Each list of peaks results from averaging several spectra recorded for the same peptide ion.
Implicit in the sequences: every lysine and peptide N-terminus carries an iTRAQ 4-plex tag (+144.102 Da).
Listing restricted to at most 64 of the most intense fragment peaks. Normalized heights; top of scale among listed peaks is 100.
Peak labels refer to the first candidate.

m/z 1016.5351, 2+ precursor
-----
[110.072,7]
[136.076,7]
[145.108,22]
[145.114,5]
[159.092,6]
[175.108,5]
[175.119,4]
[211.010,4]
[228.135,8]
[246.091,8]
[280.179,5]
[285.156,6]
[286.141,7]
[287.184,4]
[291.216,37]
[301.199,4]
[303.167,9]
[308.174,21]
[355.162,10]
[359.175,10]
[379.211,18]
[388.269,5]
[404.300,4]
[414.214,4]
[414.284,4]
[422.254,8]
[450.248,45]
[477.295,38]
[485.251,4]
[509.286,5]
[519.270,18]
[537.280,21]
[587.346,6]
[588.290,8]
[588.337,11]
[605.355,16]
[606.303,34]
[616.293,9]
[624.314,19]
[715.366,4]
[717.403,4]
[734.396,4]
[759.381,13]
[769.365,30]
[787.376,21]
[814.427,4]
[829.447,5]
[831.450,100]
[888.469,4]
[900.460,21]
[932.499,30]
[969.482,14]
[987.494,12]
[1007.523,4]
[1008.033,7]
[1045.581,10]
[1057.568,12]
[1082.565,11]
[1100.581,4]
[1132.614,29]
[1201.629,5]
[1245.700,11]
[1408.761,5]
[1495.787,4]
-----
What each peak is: 291.22 y1 +K, 477.30 y2 +W, 605.36 y3 +Q, 734.40 y4 +E, 831.45 y5 +P, 932.50 y6 +T, 1045.58 y7 +L, 1132.61 y8 +S, 1245.70 y9 +L, 1408.76 y10 +Y, 1495.79 y11 +S, 308.17 b1 +Y, 379.21 b2 +A, 450.25 b3 +A, 537.28 b4 +S, 624.31 b5 +S, 787.38 b6 +Y, 900.46 b7 +L, 987.49 b8 +S, 1100.58 b9 +L, 1201.63 b10 +T, 587.35 y3-H2O, 814.43 y5-NH3, 519.27 b4-H2O, 606.30 b5-H2O, 769.37 b6-H2O, 969.48 b8-H2O, 1082.57 b9-H2O, 280.18 a1, 422.25 a3, 509.29 a4, 759.38 a6, 1008.03 prec-NH3(2+), 355.16 internal-PEQ, 136.08 Y immonium, 159.09 W immonium, 145.11 tag ion
First choice: YAASSYLSLTPEQWK, confident
Mods: only the fixed ones
Elemental formula: C89[13C]6H142N20[15N]2O27
Share of listed intensity explained: 80%
Cleavages seen: 14 of 14
Residues whose order the peaks leave open: none

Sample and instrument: The sample material stems from Plasmodium falciparum. The fragmentation method was HCD.